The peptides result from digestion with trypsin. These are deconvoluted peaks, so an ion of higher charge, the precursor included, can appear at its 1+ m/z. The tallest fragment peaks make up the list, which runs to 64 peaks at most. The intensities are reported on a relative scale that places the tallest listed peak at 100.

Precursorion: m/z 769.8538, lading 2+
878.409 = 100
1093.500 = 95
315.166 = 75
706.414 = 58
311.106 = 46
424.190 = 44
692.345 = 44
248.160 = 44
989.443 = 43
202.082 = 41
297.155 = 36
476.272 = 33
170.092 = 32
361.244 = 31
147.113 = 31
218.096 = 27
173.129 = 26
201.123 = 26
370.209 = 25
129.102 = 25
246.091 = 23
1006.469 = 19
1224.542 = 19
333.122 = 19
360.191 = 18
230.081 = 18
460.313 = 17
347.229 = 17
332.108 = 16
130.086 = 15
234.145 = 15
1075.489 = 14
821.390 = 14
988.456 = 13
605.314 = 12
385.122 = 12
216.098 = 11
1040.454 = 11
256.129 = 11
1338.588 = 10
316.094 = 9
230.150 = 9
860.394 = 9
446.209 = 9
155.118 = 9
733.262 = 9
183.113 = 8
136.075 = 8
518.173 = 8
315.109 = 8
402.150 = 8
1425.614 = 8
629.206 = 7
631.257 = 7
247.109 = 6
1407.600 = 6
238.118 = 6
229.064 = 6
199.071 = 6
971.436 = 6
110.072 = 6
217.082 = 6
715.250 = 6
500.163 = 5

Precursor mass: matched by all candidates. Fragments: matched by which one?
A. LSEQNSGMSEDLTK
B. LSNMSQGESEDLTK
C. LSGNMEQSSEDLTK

B, peptide LSNMSQGESEDLTK.

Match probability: 99%
Annotated peaks:
  129.102 y1-H2O
  130.086 y1-NH3
  147.113 y1
  173.129 a2
  183.113 b2-H2O
  199.071 internal ES-H2O
  201.123 b2
  202.082 internal SN
  216.098 internal SQ
  217.082 internal ES
  218.096 internal NM-CO
  230.150 y2-H2O
  246.091 internal NM
  248.160 y2
  297.155 b3-H2O
  315.166 b3
  332.108 internal SED
  333.122 internal SNM
  361.244 y3
  446.209 b4
  476.272 y4
  605.314 y5
  692.345 y6
  821.390 y7
  860.394 y8-H2O
  878.409 y8
  988.456 y9-H2O
  989.443 y9-NH3
  1006.469 y9
  1075.489 y10-H2O
  1093.500 y10
  1224.542 y11
  1338.588 y12
  1407.600 y13-H2O
  1425.614 y13